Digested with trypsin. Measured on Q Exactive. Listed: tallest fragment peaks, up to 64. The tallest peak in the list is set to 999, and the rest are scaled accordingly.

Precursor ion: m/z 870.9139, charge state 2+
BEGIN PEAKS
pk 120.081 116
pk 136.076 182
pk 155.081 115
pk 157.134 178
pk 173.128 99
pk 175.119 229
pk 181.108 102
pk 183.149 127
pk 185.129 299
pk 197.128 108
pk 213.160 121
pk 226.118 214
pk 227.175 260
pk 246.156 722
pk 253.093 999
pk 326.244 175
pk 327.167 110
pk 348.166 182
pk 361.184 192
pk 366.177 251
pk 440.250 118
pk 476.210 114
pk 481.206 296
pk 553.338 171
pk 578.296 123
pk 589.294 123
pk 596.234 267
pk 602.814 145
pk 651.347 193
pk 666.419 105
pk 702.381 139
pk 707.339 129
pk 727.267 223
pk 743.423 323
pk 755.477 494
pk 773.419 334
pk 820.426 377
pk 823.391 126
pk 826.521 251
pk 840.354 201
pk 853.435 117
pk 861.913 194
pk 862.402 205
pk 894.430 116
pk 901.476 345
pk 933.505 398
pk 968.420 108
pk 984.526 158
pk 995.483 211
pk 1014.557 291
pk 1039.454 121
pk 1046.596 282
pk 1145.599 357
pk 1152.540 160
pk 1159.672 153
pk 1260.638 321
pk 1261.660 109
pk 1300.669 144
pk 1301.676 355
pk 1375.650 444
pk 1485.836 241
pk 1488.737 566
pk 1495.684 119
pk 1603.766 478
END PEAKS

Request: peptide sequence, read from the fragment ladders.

The precursor appears at m/z 870.9139 with charge 2+; its neutral mass is 1739.813 Da.

y series, C-terminal residue first, counted from water plus a proton (19.018):
y1 175.119: +156.101 = R
y2 246.156: +71.037 = A
y3 361.184: +115.028 = D
y4 476.210: +115.026 = D
y5 589.294: +113.084 = L/I
y6 702.381: +113.087 = L/I
y7 773.419: +71.038 = A
y8 901.476: +128.057 = Q
y9 1014.557: +113.081 = L/I
y10 1145.599: +131.042 = M
y11 1260.638: +115.039 = D
y12 1375.650: +115.012 = D
y13 1488.737: +113.087 = L/I
y14 1603.766: +115.029 = D
Step from the final y ion to the whole peptide (MH+): 137.05 = H

b series, N-terminal end first, starting from the mass of a proton (1.007):
b2 253.093: +252.086 = a gap consistent with D + H
b3 366.177: +113.084 = L/I
b4 481.206: +115.029 = D
b5 596.234: +115.028 = D
b6 727.267: +131.033 = M
b7 840.354: +113.087 = L/I
b8 968.420: +128.066 = Q
b9 1039.454: +71.034 = A
b10 1152.540: +113.086 = L/I
b(n) 1495.684: +343.144 = a gap of unknown composition
Going from the last b ion to the whole peptide (MH+ minus water): 227.13 = a gap consistent with A + R, or L/I + N, or Q + V

The sequence assigned to this spectrum is HDIDDMLQALLDDAR, and its computed mass is 1739.815 Da. Caveat: nothing in these steps tells L from I.

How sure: very strong
Annotated peaks:
- int(AL-CO), 157.134
- y1, 175.119
- int(AL), 185.129
- int(LL), 227.175
- y2, 246.156
- b2, 253.093
- b3-H2O, 348.166
- y3, 361.184
- b3, 366.177
- y4, 476.210
- b4, 481.206
- y5, 589.294
- b5, 596.234
- y6, 702.381
- b6, 727.267
- y7, 773.419
- b7, 840.354
- precursor-H2O^2, 861.913
- precursor-NH3^2, 862.402
- y8, 901.476
- b8, 968.420
- y9, 1014.557
- b9, 1039.454
- y10, 1145.599
- b10, 1152.540
- y11, 1260.638
- y12, 1375.650
- y13, 1488.737
- b13, 1495.684
- y14, 1603.766